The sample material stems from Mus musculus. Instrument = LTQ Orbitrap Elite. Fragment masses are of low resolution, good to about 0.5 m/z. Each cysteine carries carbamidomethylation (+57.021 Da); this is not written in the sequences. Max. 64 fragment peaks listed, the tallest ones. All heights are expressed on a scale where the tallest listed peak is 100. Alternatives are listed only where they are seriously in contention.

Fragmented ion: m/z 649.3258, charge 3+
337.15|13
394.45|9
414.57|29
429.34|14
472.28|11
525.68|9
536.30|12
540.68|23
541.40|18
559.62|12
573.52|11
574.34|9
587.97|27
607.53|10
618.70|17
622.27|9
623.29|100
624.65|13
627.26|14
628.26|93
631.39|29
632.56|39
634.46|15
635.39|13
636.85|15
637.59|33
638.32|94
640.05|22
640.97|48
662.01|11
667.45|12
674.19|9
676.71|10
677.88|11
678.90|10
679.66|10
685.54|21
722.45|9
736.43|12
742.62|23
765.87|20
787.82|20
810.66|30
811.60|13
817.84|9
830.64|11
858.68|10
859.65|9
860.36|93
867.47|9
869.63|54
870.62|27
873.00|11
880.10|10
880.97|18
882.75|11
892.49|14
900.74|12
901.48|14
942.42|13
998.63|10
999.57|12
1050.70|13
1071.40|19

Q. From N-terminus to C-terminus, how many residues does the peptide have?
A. 16 residues.

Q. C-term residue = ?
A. K, lysine.

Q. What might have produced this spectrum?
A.
- QVVHLNLAEDCMNKFK | 99%

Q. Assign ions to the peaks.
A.
667.45  y5
942.42  y7 +DC
1071.40  y8 +E
628.26  y10²⁺ +LA
685.54  y11²⁺ +N
810.66  y13²⁺ +HL
860.36  y14²⁺ +V
536.30  y4 or y8²⁺
900.74  b15²⁺ or y15-H2O²⁺

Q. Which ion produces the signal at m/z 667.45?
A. You are looking at y5 at m/z 667.45, which corresponds to the last 5 residues (MNKFK), charge 1+.

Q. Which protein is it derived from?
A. Syntaxin-binding protein 3 (Stxbp3, Q60770), residues 344 to 359.

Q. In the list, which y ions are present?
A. y5, y7, y8, y10, y11, y13 and y14.